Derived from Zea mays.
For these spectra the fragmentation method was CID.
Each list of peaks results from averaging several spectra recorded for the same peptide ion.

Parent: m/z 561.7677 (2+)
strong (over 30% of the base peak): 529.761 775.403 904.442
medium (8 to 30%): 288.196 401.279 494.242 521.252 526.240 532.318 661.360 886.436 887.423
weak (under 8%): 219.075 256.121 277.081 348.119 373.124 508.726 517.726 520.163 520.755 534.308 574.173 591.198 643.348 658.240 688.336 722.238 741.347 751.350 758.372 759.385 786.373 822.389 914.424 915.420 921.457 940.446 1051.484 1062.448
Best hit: AM(+15.99)ENEMLLR (confidence 0.99)
Formula: C45H79N13O16S2; Taxon: Zea mays
Identified fragments: 904.44 (y7), 775.40 (y6), 529.76 (parent-CH4SO²⁺), 532.32 (y4), 661.36 (y5), 886.44 (y7-H2O), 887.42 (y7-NH3), 401.28 (y3), 526.24 (y8²⁺), 494.24 (y8-CH4SO²⁺), 288.20 (y2), 758.37 (y6-NH3), 643.35 (y5-H2O), 591.20 (b5), 219.08 (b2), 722.24 (b6), 277.08 (internal M(+15.99)E), 517.73 (y8-NH3²⁺), 658.24 (b6-CH4SO), 373.12 (internal ENE), 348.12 (b3), 520.16 (internal M(+15.99)ENE), 759.39 (y6-NH3 M+1), 574.17 (b5-NH3), 1051.48 (y8)